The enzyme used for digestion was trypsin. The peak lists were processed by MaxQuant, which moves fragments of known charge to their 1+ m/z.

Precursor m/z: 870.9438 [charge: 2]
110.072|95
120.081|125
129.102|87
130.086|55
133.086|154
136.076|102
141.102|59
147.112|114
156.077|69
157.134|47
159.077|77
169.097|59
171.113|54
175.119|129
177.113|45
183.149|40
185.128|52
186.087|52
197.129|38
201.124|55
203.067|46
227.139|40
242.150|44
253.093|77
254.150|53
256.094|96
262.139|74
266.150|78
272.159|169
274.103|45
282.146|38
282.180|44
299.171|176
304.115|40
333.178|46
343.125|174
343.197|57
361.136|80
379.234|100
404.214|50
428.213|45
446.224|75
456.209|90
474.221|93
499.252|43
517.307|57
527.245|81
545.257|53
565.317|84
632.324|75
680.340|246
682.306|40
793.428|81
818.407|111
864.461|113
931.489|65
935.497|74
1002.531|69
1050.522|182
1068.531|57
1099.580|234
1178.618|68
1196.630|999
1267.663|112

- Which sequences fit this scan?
  SDTGLAPPALWDLAADK
How sure: high

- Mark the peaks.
  147.112,y1
262.139,y2
333.178,y3
404.214,y4
632.324,y6
818.407,y7
931.489,y8
1002.531,y9
1099.580,y10
1196.630,y11
1267.663,y12
203.067,b2
304.115,b3
361.136,b4
474.221,b5
545.257,b6
129.102,y1-H2O
130.086,y1-NH3
1178.618,y11-H2O
343.125,b4-H2O
456.209,b5-H2O
527.245,b6-H2O
446.224,a5
141.102,int(AP-CO)
157.134,int(LA-CO)
159.077,int(TG)
169.097,int(AP)
171.113,int(GL)
185.128,int(LA)
242.150,int(GLA)
254.150,int(TGL-H2O)
256.094,int(DTG-H2O)
266.150,int(APP)
272.159,int(TGL)
274.103,int(DTG)
282.180,int(LAP)
343.197,int(TGLA)
379.234,int(LAPP)
565.317,int(PPALW)
680.340,int(PPALWD)

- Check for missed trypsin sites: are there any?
  There are none.